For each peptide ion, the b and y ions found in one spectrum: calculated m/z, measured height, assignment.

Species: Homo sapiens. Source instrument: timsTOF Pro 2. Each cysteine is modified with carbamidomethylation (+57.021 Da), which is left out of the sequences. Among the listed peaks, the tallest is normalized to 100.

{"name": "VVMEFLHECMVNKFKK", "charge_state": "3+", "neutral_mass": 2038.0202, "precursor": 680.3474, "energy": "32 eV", "mz": [920.949, 790.907, 855.429, 882.917, 970.483, 717.373, 660.831, 199.144, 664.414, 856.439, 550.371, 1054.554, 422.276, 719.380, 1276.552], "intensity": [100, 59, 55, 53, 49, 43, 42, 40, 38, 37, 30, 29, 29, 25, 18], "assignment": ["y14++", "y12++", "y13++", "b14++", "y15++", "y11++", "y10++", "b2", "y5", "b7", "y4", "y8", "y3", "b6", "b10"]}

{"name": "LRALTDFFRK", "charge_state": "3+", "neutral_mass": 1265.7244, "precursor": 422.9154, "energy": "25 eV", "mz": [450.282, 454.314, 670.388, 555.361, 813.425, 407.216, 597.351, 341.230, 712.378], "intensity": [100, 53, 53, 45, 42, 35, 32, 32, 7], "assignment": ["y3", "b4", "b6", "b5", "y6", "y6++", "y4", "b3", "y5"]}

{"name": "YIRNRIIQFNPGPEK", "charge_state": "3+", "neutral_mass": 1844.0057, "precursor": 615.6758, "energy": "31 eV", "mz": [736.910, 708.399, 571.814, 641.325, 849.957, 602.851, 529.317, 659.873, 527.282, 788.394, 430.230, 916.452, 373.208, 352.204, 1029.536], "intensity": [100, 82, 74, 74, 59, 58, 56, 50, 42, 33, 32, 29, 27, 19, 15], "assignment": ["b12++", "b11++", "y10++", "y6", "b14++", "b9++", "b8++", "b10++", "y5", "y7", "y4", "y8", "y3", "b5++", "y9"]}

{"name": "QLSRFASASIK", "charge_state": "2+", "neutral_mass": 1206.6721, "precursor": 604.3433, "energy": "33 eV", "mz": [948.490, 1061.574, 260.197, 703.389, 347.229, 861.458, 723.404, 485.283, 966.537, 1079.621, 790.421, 505.298, 576.335], "intensity": [100, 98, 79, 51, 47, 40, 39, 38, 38, 35, 28, 25, 19], "assignment": ["b9", "b10", "y2", "b6", "y3", "b8", "y7", "b4", "y9", "y10", "b7", "y5", "y6"]}

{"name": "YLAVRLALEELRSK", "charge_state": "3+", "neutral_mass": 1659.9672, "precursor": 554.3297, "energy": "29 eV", "mz": [692.917, 749.459, 607.864, 503.330, 714.422, 945.536, 437.753, 657.399, 900.567, 716.445, 874.499, 761.415, 787.482, 632.373], "intensity": [100, 45, 40, 32, 32, 31, 26, 26, 26, 24, 23, 21, 16, 13], "assignment": ["y12++", "y13++", "y10++", "y4", "b12++", "y8", "y7++", "y11++", "b8", "b6", "y7", "y6", "b7", "y5"]}

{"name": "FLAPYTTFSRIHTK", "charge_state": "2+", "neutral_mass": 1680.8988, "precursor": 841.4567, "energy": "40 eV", "mz": [498.303, 261.160, 332.197, 693.361, 741.437, 1297.694, 1421.754, 989.553, 1350.716, 888.505, 1434.753], "intensity": [100, 84, 78, 77, 64, 49, 46, 38, 29, 29, 8], "assignment": ["y4", "b2", "b3", "b6", "y6", "b11", "y12", "y8", "y11", "y7", "b12"]}

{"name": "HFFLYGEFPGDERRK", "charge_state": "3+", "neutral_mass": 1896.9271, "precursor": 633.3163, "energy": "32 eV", "mz": [880.941, 807.407, 677.331, 429.233, 285.135, 595.799, 733.873, 502.767, 230.161, 459.315, 567.289, 432.203, 708.350, 857.459, 876.418, 894.414, 760.406, 545.287, 765.372, 588.358], "intensity": [100, 97, 85, 63, 58, 54, 51, 46, 46, 45, 41, 40, 40, 39, 38, 34, 31, 25, 23, 16], "assignment": ["y14++", "y13++", "y11++", "y7++", "b2", "y10++", "y12++", "y8++", "y3++", "y3", "y9++", "b3", "b5", "y7", "b14++", "b7", "y6", "b4", "b6", "y4"]}